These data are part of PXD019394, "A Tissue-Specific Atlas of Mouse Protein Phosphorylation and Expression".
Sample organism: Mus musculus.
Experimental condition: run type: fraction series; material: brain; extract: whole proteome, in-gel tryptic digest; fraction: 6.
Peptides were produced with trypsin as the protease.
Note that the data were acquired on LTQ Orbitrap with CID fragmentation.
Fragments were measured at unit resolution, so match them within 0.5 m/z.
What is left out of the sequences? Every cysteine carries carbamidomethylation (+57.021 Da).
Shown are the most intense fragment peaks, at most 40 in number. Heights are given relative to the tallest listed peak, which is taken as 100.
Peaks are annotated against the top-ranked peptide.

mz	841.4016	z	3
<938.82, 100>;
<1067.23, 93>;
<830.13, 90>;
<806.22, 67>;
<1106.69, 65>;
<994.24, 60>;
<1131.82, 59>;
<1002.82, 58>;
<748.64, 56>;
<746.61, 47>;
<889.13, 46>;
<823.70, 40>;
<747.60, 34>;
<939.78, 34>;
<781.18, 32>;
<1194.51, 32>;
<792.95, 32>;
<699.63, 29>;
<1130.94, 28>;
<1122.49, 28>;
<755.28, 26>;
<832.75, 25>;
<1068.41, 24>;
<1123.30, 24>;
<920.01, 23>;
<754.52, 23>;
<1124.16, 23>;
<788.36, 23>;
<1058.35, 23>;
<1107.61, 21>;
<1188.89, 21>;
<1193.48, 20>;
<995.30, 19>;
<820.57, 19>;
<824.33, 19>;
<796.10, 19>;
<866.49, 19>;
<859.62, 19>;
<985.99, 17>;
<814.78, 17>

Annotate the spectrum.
[(746.61, "y6"), (859.62, "y7 +I"), (699.63, "y11(2+)"), (781.18, "y12(2+) +Y"), (938.82, "y14(2+) +WE"), (1002.82, "y15(2+) +Q"), (1067.23, "y16(2+) +E"), (1130.94, "y17(2+) +Q"), (832.75, "b12(2+)"), (889.13, "b13(2+) +I"), (1188.89, "b18(2+)")]

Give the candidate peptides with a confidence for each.
1. FNQEQWEYYHTHIPNIFQK [0.99]